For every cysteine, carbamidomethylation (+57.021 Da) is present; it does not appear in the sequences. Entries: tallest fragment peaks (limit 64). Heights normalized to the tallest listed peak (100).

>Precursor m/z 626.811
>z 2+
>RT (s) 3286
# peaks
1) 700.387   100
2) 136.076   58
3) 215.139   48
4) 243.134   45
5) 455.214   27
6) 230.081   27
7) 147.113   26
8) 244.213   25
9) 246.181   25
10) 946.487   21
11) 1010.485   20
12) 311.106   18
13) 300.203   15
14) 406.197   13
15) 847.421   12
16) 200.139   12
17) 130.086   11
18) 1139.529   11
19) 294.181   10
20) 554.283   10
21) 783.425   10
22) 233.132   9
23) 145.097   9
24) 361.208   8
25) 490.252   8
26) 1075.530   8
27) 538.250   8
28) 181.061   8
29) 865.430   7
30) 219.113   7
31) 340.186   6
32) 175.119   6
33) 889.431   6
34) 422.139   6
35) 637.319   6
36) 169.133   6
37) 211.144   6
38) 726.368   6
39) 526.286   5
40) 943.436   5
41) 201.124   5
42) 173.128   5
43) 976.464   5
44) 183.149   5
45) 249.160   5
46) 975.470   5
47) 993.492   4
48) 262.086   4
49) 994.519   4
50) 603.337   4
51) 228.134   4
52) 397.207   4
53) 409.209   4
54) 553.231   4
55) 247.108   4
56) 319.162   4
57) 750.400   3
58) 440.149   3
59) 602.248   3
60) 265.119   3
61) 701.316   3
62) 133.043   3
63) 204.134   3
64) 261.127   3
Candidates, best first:
  IEYM(ox)PLEDVK (confidence 99%)
PTMs: oxidation on M4; Formula: C56H89N11O19S; Calculated mass: 1251.6057 Da; Share of listed intensity explained: 67%; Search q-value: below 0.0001; From protein: Nucleosome assembly protein, putative (EHI_139460, C4M6X1); Observed mass: 1251.607 Da; Order taken from the database: none
Assigned peaks: 130.086: y1-NH3+, 136.076: Y immonium, 147.113: y1+, 183.149: int PL-CO, 211.144: int PL, 215.139: a2+, 243.134: b2+, 246.181: y2+, 311.106: int YM(ox), 340.186: int PLE, 361.208: y3+, 406.197: b3+, 422.139: int EYM(ox)-H2O, 440.149: int EYM(ox), 455.214: int PLED, 490.252: y4+, 553.231: b4+, 554.283: int PLEDV, 603.337: y5+, 700.387: y6+, 783.425: y7-CH4SO+, 847.421: y7+, 943.436: b8-CH4SO+, 946.487: y8-CH4SO+, 1010.485: y8+, 1075.530: y9-CH4SO+, 1139.529: y9+

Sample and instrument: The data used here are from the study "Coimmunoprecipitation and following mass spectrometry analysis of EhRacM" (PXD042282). Species of origin: Entamoeba histolytica HM-1:IMSS. The digest was prepared with trypsin. Acquired on Orbitrap Fusion Lumos.